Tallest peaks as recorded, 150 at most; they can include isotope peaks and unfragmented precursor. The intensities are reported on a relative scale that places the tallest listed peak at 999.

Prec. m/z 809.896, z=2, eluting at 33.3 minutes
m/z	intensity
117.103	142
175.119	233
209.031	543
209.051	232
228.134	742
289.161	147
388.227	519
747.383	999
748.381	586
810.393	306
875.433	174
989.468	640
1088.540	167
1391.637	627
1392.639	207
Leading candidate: VQTDSVNQPFDVNR
Chance of being right: 99%
Mods: none
Chemical formula: C68H107N21O25
Explained intensity: 80%
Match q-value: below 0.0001
From protein: peptidoglycan glycosyltransferase (DM43_5481, A0AA88ZBH9)
Protein positions: 484-497
Observed mass: 1617.777 Da
Peak labels: 747.383 y6 | 228.134 b2 | 989.468 y8 | 1391.637 y12 | 748.381 y6 M+1 | 388.227 y3 | 175.119 y1 | 1392.639 y12 M+1 | 875.433 y7 | 1088.540 y9 | 289.161 y2

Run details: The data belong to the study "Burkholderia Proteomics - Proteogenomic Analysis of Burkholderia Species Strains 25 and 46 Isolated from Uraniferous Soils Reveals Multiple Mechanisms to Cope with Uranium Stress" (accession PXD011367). organism=Burkholderia sp. H5.7(2011). Enzyme used for proteolysis: trypsin. Tandem mass spectra were obtained on Q Exactive.